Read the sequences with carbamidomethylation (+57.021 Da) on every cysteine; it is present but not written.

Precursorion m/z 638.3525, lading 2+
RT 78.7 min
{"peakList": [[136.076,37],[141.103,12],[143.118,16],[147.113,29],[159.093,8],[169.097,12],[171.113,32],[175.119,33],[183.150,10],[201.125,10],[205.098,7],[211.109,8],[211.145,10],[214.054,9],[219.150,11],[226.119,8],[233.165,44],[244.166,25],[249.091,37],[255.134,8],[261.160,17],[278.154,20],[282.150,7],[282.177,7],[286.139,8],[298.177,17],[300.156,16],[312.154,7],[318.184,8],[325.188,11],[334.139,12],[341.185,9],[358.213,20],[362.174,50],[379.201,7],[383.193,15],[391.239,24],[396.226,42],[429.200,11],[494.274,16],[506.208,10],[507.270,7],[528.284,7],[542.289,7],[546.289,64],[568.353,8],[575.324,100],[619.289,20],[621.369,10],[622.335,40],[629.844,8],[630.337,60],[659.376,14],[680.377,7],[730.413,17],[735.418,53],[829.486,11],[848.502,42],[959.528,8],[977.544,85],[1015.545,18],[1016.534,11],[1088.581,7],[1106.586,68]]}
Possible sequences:
1. IFGEVALPTNSK	almost certain
Modified residues: none
Calculated mass: 1274.6871 Da
Intensity explained: 17%
Bonds covered: 7 of 11
Protein: Small ribosomal subunit protein mS33 (101736911, Q2F5Y5)
Organism: Bombyx mori
Neutral mass: 1274.690 Da
Order taken from the database: I1-F2, P8-S11
Peaks accounted for: y1 at 147.113 | a2 at 233.165 | b2 at 261.160 | b3 at 318.184 | b5-H2O at 528.284 | b5 at 546.289 | prec-NH3++ at 629.844 | y6 at 659.376 | b7 at 730.413 | y8 at 829.486 | y10 at 1015.545

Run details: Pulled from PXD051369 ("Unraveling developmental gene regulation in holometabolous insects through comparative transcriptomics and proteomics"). Sample species: Bombyx mori. Recorded for this sample: material: whole animal; time: pupa, day 3 post-pupation; stage: pupa. The digestion used trypsin. The instrument in this experiment was Orbitrap Exploris 480; ions were fragmented by HCD.